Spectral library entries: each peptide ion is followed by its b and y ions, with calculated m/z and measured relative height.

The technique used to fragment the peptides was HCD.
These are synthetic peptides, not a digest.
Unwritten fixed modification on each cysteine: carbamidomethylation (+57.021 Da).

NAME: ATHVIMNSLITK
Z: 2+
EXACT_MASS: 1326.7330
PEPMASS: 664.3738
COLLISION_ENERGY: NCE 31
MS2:
310.151 999 <b3>
919.528 999 <y8>
578.331 659 <y10++>
409.219 549 <b4>
1018.597 549 <y9>
248.160 509 <y2>
806.444 400 <y7>
522.303 200 <b5>
361.245 190 <y3>
854.419 190 <b8>
147.113 180 <y1>
675.404 140 <y6>
967.503 110 <b9>
628.855 90 <y11++>
653.344 90 <b6>
561.361 70 <y5>
767.387 70 <b7>
1080.587 60 <b10>
474.329 50 <y4>
427.713 40 <b8++>
1155.655 40 <y10>
173.092 30 <b2>
591.321 30 <b11++>

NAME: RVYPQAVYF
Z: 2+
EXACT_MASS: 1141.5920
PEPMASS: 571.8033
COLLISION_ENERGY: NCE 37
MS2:
715.389 999 <b6>
814.457 629 <b7>
644.352 450 <b5>
329.150 370 <y2>
419.240 270 <b3>
166.086 260 <y1>
322.679 180 <b5++>
358.198 80 <b6++>
977.520 80 <b8>
258.650 30 <b4++>
256.177 20 <b2>
516.293 20 <b4>

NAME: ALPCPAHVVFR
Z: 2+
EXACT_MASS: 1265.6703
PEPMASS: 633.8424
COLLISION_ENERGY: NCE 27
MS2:
541.782 999 <y9++>
825.473 340 <y7>
1082.556 140 <y9>
493.255 60 <y8++>
413.240 50 <y7++>
185.128 40 <b2>
598.324 30 <y10++>
985.504 30 <y8>
282.181 20 <b3>
657.383 20 <y5>
175.119 10 <y1>
520.324 10 <y4>